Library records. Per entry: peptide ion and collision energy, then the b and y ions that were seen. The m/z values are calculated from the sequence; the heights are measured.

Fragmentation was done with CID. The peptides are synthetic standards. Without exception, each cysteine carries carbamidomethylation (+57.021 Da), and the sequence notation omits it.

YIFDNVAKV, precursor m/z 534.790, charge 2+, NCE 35
(246.181) 7 "y2"
(277.155) 29 "b2"
(317.218) 5 "y3"
(323.182) 1 "y6^2"
(396.716) 2 "y7^2"
(416.287) 2 "y4"
(424.223) 3 "b3"
(453.258) 2 "y8^2"
(476.250) 19 "b8^2"
(530.330) 1 "y5"
(539.250) 1 "b4"
(645.357) 8 "y6"
(653.293) 1 "b5"
(752.361) 6 "b6"
(792.425) 100 "y7"
(823.398) 15 "b7"
(905.509) 2 "y8"
(951.493) 9 "b8"

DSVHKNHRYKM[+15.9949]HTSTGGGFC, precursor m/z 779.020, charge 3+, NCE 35
(284.148) 1 "b5^2"
(326.117) 5 "y2"
(383.138) 1 "y3"
(439.194) 4 "b4"
(440.160) 1 "y4"
(497.181) 4 "y5"
(535.705) 1 "y10^2"
(567.289) 6 "b5"
(569.281) 2 "b9^2"
(598.229) 3 "y6"
(599.753) 3 "y11^2"
(633.329) 8 "b10^2"
(681.284) 19 "y12^2"
(681.331) 19 "b6"
(786.309) 1 "y8"
(818.390) 3 "b7"
(825.900) 6 "b13^2"
(827.864) 10 "y14^2"
(869.416) 4 "b14^2"
(884.886) 19 "y15^2"
(919.939) 8 "b15^2"
(923.368) 4 "y9"
(948.450) 9 "b16^2"
(948.933) 12 "y16^2"
(974.492) 5 "b8"
(976.961) 6 "b17^2"
(1005.472) 30 "b18^2"
(1070.403) 28 "y10"
(1079.006) 100 "b19^2"
(1110.513) 1 "y19^2"
(1198.498) 2 "y11"
(1265.650) 1 "b10"
(1361.561) 1 "y12"
(1412.685) 1 "b11"

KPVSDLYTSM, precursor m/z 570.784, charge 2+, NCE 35
(226.155) 5 "b2"
(237.090) 58 "y2"
(264.145) 1 "b5^2"
(325.223) 10 "b3"
(338.138) 25 "y3"
(402.219) 1 "b7^2"
(412.255) 8 "b4"
(452.742) 10 "b8^2"
(496.258) 15 "b9^2"
(501.201) 16 "y4"
(527.282) 10 "b5"
(614.285) 5 "y5"
(640.366) 29 "b6"
(729.312) 3 "y6"
(803.430) 76 "b7"
(816.344) 7 "y7"
(904.477) 100 "b8"
(915.413) 3 "y8"
(991.509) 52 "b9"
(1012.466) 1 "y9"

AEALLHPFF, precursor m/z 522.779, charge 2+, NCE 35
(166.086) 10 "y1"
(201.087) 46 "b2"
(272.124) 30 "b3"
(274.137) 1 "y4^2"
(313.155) 4 "y2"
(318.179) 1 "b6^2"
(330.679) 1 "y5^2"
(385.208) 25 "b4"
(387.221) 1 "y6^2"
(410.207) 45 "y3"
(422.739) 9 "y7^2"
(440.240) 21 "b8^2"
(487.261) 4 "y8^2"
(498.292) 27 "b5"
(547.266) 35 "y4"
(635.351) 45 "b6"
(660.350) 59 "y5"
(732.404) 3 "b7"
(773.434) 25 "y6"
(844.472) 100 "y7"
(879.472) 26 "b8"
(973.514) 1 "y8"

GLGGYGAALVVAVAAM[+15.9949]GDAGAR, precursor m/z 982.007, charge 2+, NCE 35
(303.178) 4 "y3"
(374.215) 15 "y4"
(448.219) 1 "b5"
(489.242) 6 "y5"
(503.243) 1 "y11^2"
(505.241) 2 "b6"
(546.263) 25 "y6"
(576.278) 1 "b7"
(602.311) 2 "y13^2"
(647.315) 8 "b8"
(693.298) 31 "y7"
(694.372) 14 "y15^2"
(758.401) 5 "y17^2"
(760.399) 17 "b9"
(764.336) 74 "y8"
(835.373) 100 "y9"
(839.933) 2 "y18^2"
(859.467) 40 "b10"
(868.443) 3 "y19^2"
(934.441) 67 "y10"
(953.496) 5 "y21^2"
(958.536) 41 "b11"
(1005.478) 73 "y11"
(1029.573) 38 "b12"
(1104.547) 83 "y12"
(1128.641) 50 "b13"
(1199.678) 38 "b14"
(1203.615) 49 "y13"
(1270.715) 17 "b15"
(1316.699) 25 "y14"
(1387.736) 15 "y15"
(1417.751) 16 "b16"
(1458.773) 4 "y16"
(1474.772) 6 "b17"
(1515.795) 7 "y17"
(1589.799) 10 "b18"
(1660.836) 6 "b19"
(1678.858) 1 "y18"
(1717.858) 3 "b20"
(1735.880) 1 "y19"
(1788.895) 4 "b21"

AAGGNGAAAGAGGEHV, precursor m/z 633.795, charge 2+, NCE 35
(200.103) 1 "b3"
(255.145) 4 "y2"
(257.124) 1 "b4"
(371.167) 5 "b5"
(384.188) 1 "y3"
(428.189) 1 "b6"
(441.209) 7 "y4"
(498.231) 41 "y5"
(499.226) 15 "b7"
(505.736) 3 "y12^2"
(534.247) 2 "y13^2"
(562.758) 49 "y14^2"
(569.268) 19 "y6"
(570.263) 10 "b8"
(575.255) 16 "b15^2"
(598.276) 8 "y15^2"
(626.289) 60 "y7"
(641.300) 1 "b9"
(697.326) 79 "y8"
(698.322) 28 "b10"
(768.363) 100 "y9"
(769.359) 42 "b11"
(826.380) 1 "b12"
(839.401) 17 "y10"
(896.422) 30 "y11"
(1010.465) 6 "y12"
(1012.444) 4 "b14"
(1067.486) 1 "y13"
(1124.508) 2 "y14"

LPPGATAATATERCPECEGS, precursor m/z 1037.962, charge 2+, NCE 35
(436.255) 7 "b5"
(452.145) 2 "y4"
(537.303) 4 "b6"
(608.340) 7 "b7"
(678.240) 22 "y6"
(679.377) 22 "b8"
(698.777) 1 "y12^2"
(780.425) 3 "b9"
(812.393) 4 "b16^2"
(820.338) 1 "y15^2"
(838.271) 18 "y7"
(851.462) 14 "b10"
(884.367) 3 "y17^2"
(892.409) 20 "b17^2"
(932.894) 41 "y18^2"
(952.510) 4 "b11"
(956.930) 36 "b18^2"
(981.420) 100 "y19^2"
(985.441) 7 "b19^2"
(994.372) 18 "y8"
(1081.552) 7 "b12"
(1123.414) 15 "y9"
(1224.462) 29 "y10"
(1237.654) 22 "b13"
(1295.499) 18 "y11"
(1396.547) 25 "y12"
(1397.684) 41 "b14"
(1467.584) 11 "y13"
(1494.737) 1 "b15"
(1538.621) 10 "y14"
(1623.780) 4 "b16"
(1639.669) 5 "y15"
(1710.706) 1 "y16"
(1767.727) 1 "y17"
(1864.780) 19 "y18"

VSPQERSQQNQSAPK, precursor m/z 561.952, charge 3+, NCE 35
(187.108) 3 "b2"
(244.166) 2 "y2"
(265.650) 1 "y5^2"
(284.160) 1 "b3"
(315.203) 1 "y3"
(322.672) 1 "y6^2"
(349.185) 1 "b6^2"
(386.701) 1 "y7^2"
(402.235) 1 "y4"
(412.219) 1 "b4"
(456.730) 1 "b8^2"
(494.246) 6 "y9^2"
(520.760) 2 "b9^2"
(530.293) 1 "y5"
(541.262) 4 "b5"
(572.297) 2 "y10^2"
(636.818) 4 "y11^2"
(641.810) 1 "b11^2"
(644.336) 1 "y6"
(685.326) 1 "b12^2"
(697.363) 1 "b6"
(700.847) 4 "y12^2"
(720.845) 4 "b13^2"
(749.374) 100 "y13^2"
(769.371) 1 "b14^2"
(772.395) 1 "y7"
(784.395) 1 "b7"
(792.890) 8 "y14^2"
(900.453) 1 "y8"
(912.453) 1 "b8"
(987.485) 1 "y9"
(1040.512) 1 "b9"
(1143.587) 1 "y10"

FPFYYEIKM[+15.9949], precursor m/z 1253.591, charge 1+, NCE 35
(392.197) 1 "b3"
(407.232) 2 "y3"
(536.275) 1 "y4"
(555.260) 6 "b4"
(699.338) 6 "y5"
(718.324) 11 "b5"
(847.366) 63 "b6"
(862.401) 14 "y6"
(960.450) 100 "b7"
(1009.470) 7 "y7"
(1088.545) 84 "b8"
(1106.523) 4 "y8"

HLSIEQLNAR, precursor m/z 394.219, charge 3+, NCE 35
(169.595) 1 "b3^2"
(175.119) 5 "y1"
(180.603) 1 "y3^2"
(226.137) 1 "b4^2"
(237.145) 14 "y4^2"
(246.156) 10 "y2"
(251.150) 4 "b2"
(290.658) 52 "b5^2"
(301.174) 44 "y5^2"
(338.182) 5 "b3"
(354.687) 47 "b6^2"
(360.199) 96 "y3"
(365.696) 13 "y6^2"
(411.229) 71 "b7^2"
(422.238) 1 "y7^2"
(451.266) 59 "b4"
(468.251) 6 "b8^2"
(473.283) 100 "y4"
(503.769) 3 "b9^2"
(522.296) 1 "y9^2"
(580.309) 52 "b5"
(601.342) 34 "y5"
(708.367) 40 "b6"
(730.384) 1 "y6"
(821.452) 1 "b7"